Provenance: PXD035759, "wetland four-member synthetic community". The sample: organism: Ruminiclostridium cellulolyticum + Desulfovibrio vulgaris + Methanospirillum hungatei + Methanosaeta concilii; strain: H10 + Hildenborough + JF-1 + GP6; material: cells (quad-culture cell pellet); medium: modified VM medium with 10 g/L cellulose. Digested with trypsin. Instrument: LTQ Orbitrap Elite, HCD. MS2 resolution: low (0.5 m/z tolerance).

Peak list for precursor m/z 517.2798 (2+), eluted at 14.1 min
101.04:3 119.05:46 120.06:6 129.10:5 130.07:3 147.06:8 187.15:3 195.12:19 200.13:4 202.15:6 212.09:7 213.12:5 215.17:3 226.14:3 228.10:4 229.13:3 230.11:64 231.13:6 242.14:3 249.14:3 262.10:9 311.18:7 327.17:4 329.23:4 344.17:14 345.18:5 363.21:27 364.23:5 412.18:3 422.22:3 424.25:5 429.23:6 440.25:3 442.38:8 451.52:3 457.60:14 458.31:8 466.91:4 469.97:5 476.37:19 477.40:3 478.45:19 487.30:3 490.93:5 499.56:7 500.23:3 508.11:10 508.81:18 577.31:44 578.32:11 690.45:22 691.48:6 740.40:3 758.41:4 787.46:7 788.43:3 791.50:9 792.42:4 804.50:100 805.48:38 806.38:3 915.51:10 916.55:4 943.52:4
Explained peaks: 804.50 [y7], 230.11 [b2], 577.31 [y5], 805.48 [y7 M+1], 363.21 [y3], 690.45 [y6], 476.37 [y4], 344.17 [b3], 578.32 [y5 M+1], 508.11 [precursor-H2O^2+], 915.51 [y8-NH3], 262.10 [y2], 147.06 [y1], 458.31 [y4-H2O], 212.09 [b2-H2O], 787.46 [y7-NH3], 429.23 [a4], 691.48 [y6 M+1], 202.15 [a2], 129.10 [y1-H2O], 364.23 [y3 M+1], 327.17 [b3-NH3], 916.55 [y8-NH3 M+1], 440.25 [b4-NH3], 477.40 [y4 M+1], 788.43 [y7-NH3 M+1]
Candidate peptides:
#1 TQNITITDK - almost certain
Elemental formula: C43H76N12O17
Calculated monoisotopic mass: 1032.5451 Da
Precursor error: -0.1 ppm
Share of listed intensity explained: 63%
Backbone bonds with an ion: 7 of 8
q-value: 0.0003